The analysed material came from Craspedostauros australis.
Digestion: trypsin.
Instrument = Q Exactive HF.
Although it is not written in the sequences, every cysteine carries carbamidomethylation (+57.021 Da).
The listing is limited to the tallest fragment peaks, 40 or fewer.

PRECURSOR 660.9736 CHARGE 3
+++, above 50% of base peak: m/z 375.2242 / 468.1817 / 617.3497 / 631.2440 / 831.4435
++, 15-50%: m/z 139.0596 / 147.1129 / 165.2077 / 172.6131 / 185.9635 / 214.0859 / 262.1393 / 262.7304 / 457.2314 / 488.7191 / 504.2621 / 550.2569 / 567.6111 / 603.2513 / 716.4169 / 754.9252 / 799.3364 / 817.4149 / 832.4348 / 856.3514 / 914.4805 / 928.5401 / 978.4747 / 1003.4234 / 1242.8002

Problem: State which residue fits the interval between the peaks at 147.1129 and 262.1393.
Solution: They sit 115.0264 apart, and that matches aspartate (D) (residue mass 115.0269).

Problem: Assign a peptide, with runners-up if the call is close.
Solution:
- TDHNYPAGFM[Oxidation]DVIELDK [confident]

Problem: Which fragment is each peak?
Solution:
147.1129 y1
262.1393 y2
375.2242 y3
504.2621 y4
617.3497 y5
716.4169 y6
831.4435 y7
978.4747 y8
468.1817 b4
631.2440 b5
799.3364 b7
856.3514 b8
1003.4234 b9
914.4805 y8-CH4SO
603.2513 a5
457.2314 internal-DVIE

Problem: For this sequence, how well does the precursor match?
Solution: +2.8 ppm, based on a calculated m/z of 660.9718.